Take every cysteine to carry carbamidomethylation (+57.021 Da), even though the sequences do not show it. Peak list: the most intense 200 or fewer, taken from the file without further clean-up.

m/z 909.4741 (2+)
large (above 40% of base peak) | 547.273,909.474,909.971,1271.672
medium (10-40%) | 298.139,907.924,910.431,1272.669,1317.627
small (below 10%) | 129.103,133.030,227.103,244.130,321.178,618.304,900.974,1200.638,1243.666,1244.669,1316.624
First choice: LVDRPQNYTLAPESSK
ID confidence: 60%
Alternative assignments: another sequence or form [40%]
Measured neutral mass: 1816.934 Da
What each peak is:
prec++ 909.47
prec++ isotope 909.97
y5+ 547.27
b11+ 1271.67
b11+ isotope 1272.67
y12-NH3+ 1317.63
int. APE 298.14
y1-H2O+ 129.10
y3+ 321.18
b10+ 1200.64
int. PE 227.10
y6+ 618.30

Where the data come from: Digestion: trypsin. Data acquired on Q Exactive.